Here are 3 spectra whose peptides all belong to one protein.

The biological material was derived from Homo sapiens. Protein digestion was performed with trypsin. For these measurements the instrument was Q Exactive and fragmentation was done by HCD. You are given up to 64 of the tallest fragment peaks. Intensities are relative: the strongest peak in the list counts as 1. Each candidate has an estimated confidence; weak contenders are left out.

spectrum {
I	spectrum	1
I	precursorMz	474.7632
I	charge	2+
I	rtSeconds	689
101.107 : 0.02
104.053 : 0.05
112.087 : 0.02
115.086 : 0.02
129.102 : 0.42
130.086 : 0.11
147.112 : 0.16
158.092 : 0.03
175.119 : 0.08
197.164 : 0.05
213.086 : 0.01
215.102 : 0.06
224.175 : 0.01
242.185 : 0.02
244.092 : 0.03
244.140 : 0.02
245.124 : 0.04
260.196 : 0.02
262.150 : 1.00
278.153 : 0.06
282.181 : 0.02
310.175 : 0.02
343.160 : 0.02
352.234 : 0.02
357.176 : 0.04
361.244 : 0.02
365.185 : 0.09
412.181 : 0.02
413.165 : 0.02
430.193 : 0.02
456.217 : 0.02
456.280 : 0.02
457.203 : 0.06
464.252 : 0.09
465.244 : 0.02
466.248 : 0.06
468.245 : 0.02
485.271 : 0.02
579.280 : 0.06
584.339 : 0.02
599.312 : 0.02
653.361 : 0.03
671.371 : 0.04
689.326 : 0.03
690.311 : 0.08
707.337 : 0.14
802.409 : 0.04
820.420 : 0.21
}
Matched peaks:
147.11 y1
278.15 y2
365.19 y3
464.25 y4
579.28 y5
707.34 y6
820.42 y7
242.19 b2
485.27 b4
584.34 b5
671.37 b6
802.41 b7
129.10 y1-H2O
130.09 y1-NH3
689.33 y6-H2O
690.31 y6-NH3
224.18 b2-H2O
352.23 b3-H2O
468.25 b4-NH3
653.36 b6-H2O
101.11 a1
466.25 precursor-NH3(2+)
343.16 int. QDV
357.18 int. LQD
430.19 int. QDVS
104.05 immonium M
Hits: {"KLQDVSMK": 0.99}

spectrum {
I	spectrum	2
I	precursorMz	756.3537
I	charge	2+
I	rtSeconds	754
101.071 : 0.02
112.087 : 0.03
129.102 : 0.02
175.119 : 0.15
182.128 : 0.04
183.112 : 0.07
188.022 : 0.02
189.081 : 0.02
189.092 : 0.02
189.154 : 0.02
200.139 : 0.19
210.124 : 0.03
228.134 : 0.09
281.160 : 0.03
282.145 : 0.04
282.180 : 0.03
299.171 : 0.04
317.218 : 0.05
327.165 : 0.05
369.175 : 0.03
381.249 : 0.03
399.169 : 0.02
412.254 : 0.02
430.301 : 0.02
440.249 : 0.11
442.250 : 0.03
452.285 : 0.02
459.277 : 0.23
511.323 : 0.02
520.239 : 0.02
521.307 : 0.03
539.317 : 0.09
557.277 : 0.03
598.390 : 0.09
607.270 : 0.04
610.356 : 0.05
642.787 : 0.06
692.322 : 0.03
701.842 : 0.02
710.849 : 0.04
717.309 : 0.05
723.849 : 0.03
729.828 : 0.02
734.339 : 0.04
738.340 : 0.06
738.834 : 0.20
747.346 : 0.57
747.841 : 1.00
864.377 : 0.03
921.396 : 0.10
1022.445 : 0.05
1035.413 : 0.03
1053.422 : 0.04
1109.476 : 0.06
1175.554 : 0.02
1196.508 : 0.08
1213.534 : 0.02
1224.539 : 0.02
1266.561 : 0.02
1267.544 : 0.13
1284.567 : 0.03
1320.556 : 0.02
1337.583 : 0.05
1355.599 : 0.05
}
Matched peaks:
175.12 y1
459.28 y3
734.34 y5
520.24 y8(2+)
1213.53 y10
607.27 y10(2+)
1284.57 y11
642.79 y11(2+)
692.32 y12(2+)
228.13 b2
299.17 b3
1053.42 b10
1337.58 b12
442.25 y3-NH3
557.28 y4-NH3
717.31 y5-NH3
864.38 y6-NH3
921.40 y7-NH3
1022.45 y8-NH3
1109.48 y9-NH3
1196.51 y10-NH3
1266.56 y11-H2O
1267.54 y11-NH3
210.12 b2-H2O
281.16 b3-H2O
282.15 b3-NH3
369.18 b4-NH3
1035.41 b10-H2O
1320.56 b12-NH3
101.07 a1
200.14 a2
747.35 precursor-H2O(2+)
747.84 precursor-NH3(2+)
112.09 immonium R-NH3
Hits: {"QVASSTGFC(cam)DQRR": 0.99}

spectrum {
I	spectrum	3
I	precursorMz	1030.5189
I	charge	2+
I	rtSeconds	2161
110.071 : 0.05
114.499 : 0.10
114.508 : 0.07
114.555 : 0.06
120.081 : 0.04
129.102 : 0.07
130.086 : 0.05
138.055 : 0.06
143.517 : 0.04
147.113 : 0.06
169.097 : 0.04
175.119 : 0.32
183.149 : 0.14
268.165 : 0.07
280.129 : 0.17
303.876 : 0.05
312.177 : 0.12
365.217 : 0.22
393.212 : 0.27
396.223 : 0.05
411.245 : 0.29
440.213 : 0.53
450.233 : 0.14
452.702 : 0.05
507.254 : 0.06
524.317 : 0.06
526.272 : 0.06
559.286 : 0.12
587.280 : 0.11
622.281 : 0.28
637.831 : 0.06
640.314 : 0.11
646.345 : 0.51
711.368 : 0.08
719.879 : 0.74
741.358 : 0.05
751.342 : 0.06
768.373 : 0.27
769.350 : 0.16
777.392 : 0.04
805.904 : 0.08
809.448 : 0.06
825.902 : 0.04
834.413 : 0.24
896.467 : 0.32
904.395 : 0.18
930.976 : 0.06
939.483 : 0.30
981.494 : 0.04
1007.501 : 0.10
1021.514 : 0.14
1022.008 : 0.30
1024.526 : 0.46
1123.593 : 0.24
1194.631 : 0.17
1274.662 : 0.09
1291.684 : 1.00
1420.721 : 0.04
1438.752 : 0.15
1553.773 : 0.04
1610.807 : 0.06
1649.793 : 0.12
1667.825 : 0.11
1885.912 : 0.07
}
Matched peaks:
175.12 y1
312.18 y2
411.25 y3
526.27 y4
640.31 y5
768.37 y6
896.47 y7
1024.53 y8
1123.59 y9
1194.63 y10
1291.68 y11
646.35 y11(2+)
1438.75 y12
719.88 y12(2+)
1553.77 y13
777.39 y13(2+)
1610.81 y14
805.90 y14(2+)
1667.83 y15
834.41 y15(2+)
939.48 y17(2+)
280.13 b3
393.21 b4
450.23 b5
507.25 b6
622.28 b7
769.35 b8
1420.72 b14
1649.79 b16
1885.91 b18
1007.50 y8-NH3
711.37 y12-NH3(2+)
825.90 y15-NH3(2+)
930.98 y17-NH3(2+)
751.34 b8-H2O
637.83 b13-H2O(2+)
365.22 a4
741.36 a8
1021.51 precursor-H2O(2+)
1022.01 precursor-NH3(2+)
169.10 int. AP
268.17 int. PIG
396.22 int. PAVQ
440.21 int. PIGGD
524.32 int. PAVQK
587.28 int. PIGGDF
110.07 immonium H
120.08 immonium F
Hits: {"(pyro)-QAPIGGDFPAVQKQNDVHR": 0.99}

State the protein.
Dystrophin (DMD, P11532).